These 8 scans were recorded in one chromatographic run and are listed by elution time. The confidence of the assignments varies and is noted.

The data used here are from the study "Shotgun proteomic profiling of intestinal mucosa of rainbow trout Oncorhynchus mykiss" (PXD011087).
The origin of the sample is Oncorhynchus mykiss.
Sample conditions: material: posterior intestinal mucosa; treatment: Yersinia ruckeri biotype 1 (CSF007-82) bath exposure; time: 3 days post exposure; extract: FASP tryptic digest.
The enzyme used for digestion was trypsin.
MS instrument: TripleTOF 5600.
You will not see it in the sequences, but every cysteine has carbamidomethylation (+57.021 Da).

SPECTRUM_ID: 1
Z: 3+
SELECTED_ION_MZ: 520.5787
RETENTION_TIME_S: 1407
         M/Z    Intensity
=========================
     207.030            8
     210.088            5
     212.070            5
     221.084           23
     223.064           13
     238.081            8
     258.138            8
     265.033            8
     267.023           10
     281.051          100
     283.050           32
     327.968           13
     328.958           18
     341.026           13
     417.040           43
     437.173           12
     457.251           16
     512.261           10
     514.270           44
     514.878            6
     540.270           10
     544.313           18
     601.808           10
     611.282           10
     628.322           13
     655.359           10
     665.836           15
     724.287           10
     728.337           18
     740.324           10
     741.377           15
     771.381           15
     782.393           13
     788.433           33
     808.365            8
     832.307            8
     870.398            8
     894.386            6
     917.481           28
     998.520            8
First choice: NDQGEVEQERLDK
Confidence: 70%
Close rivals: none
Precursor neutral mass: 1558.714 Da
Explained peaks: y6 (788.43) | y7 (917.48) | y11^2 (665.84) | y10^2 (601.81) | y8-H2O (998.52) | b2-H2O (212.07)

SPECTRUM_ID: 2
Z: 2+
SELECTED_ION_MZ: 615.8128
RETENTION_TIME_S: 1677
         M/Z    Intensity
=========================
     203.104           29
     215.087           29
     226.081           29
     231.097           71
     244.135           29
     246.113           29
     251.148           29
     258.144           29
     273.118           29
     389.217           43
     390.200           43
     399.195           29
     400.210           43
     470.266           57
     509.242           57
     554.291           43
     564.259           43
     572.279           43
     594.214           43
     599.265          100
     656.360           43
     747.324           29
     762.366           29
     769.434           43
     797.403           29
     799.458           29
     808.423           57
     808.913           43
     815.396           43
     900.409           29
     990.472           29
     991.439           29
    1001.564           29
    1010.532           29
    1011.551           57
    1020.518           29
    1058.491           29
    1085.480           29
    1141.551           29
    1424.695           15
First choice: none found
Precursor neutral mass: 1229.611 Da

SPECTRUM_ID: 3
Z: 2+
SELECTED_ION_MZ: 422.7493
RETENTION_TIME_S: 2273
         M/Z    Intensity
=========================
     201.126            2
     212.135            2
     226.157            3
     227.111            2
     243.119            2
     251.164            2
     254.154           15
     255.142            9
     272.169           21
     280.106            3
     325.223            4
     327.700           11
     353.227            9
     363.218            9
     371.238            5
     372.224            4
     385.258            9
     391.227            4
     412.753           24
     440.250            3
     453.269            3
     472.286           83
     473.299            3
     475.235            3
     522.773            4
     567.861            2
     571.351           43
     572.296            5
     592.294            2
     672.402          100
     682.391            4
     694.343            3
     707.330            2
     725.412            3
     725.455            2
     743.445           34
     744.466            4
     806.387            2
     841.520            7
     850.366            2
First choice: TASISPLR
Confidence: 40%
Close rivals: none
Precursor neutral mass: 843.484 Da
Explained peaks: y6 (672.40) | y4 (472.29) | y7 (743.45) | y6-H2O^2 (327.70) | y7-H2O^2 (363.22) | y3 (385.26) | y7^2 (372.22)

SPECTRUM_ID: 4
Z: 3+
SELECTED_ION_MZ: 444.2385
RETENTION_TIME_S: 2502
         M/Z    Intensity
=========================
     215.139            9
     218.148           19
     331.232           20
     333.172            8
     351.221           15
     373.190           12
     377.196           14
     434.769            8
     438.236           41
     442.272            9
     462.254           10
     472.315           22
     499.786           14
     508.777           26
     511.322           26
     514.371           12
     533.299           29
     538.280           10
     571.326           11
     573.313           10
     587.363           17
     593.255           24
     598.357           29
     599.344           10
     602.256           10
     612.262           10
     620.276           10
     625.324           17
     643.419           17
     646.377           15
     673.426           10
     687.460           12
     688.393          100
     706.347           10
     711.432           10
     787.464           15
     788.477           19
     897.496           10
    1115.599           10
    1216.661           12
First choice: unknown
Precursor neutral mass: 1329.694 Da

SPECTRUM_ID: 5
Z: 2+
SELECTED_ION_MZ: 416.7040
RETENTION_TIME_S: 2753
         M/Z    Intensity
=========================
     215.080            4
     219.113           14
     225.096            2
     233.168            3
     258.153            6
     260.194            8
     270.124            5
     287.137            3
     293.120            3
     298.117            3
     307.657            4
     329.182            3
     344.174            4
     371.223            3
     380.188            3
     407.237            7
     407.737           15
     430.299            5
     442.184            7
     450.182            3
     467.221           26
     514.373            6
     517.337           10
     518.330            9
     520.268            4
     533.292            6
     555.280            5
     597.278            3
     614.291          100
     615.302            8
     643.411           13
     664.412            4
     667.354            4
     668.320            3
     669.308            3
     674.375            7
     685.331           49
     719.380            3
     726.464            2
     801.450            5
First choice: not identified
Precursor neutral mass: 831.393 Da

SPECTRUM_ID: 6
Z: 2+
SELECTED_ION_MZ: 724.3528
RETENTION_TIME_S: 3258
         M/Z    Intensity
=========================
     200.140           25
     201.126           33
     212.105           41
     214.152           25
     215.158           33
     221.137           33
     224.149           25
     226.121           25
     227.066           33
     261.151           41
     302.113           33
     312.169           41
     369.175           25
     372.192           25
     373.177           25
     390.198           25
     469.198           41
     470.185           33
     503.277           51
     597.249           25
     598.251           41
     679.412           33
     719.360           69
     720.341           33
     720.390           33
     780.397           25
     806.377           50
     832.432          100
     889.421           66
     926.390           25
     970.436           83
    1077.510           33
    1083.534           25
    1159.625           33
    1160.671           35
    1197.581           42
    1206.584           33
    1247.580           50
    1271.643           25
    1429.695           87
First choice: no peptide assigned
Precursor neutral mass: 1446.691 Da

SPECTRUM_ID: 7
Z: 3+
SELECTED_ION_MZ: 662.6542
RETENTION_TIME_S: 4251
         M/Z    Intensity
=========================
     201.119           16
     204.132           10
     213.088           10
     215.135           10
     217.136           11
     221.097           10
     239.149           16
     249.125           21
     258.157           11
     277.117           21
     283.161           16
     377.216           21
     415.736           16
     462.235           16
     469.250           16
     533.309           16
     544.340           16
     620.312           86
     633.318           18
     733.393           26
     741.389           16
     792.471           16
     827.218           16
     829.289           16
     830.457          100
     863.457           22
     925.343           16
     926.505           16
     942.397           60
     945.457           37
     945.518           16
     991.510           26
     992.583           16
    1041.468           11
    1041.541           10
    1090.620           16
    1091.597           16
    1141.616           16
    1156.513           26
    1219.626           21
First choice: GFEDHENLVDPLSAWTR
Confidence: 85%
Close rivals: none
Mass error: +6.5 ppm
Precursor neutral mass: 1984.941 Da
Explained peaks: y7 (830.46) | y5 (620.31) | b8 (942.40) | b10 (1156.51) | y6 (733.39) | y7^2 (415.74) | b9 (1041.47) | y2-H2O (258.16)

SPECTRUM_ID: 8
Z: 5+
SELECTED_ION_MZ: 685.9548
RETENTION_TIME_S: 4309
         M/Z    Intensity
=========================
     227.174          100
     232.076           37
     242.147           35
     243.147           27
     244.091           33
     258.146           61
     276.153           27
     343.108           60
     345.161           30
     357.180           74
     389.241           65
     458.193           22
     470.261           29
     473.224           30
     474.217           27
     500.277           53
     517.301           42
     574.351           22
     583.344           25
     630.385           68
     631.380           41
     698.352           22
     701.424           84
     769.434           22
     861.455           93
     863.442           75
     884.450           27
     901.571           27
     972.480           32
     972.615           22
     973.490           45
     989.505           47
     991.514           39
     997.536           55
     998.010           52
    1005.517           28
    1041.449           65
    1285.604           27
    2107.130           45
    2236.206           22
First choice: ILLQDIKKPERDEWGNGLEAMQCALQLEK
Confidence: 90%
Close rivals: none
Mass error: -3.1 ppm
Precursor neutral mass: 3424.738 Da
Explained peaks: b2 (227.17) | y7 (861.46) | y6 (701.42) | int(LQD) (357.18) | y5 (630.39) | y3 (389.24) | y2-H2O (258.15) | y4-NH3 (500.28) | y8 (989.51) | y4 (517.30) | int(CA) (232.08) | y8-NH3 (972.48) | int(CAL) (345.16) | int(LLQD) (470.26) | y2 (276.15) | b5 (583.34)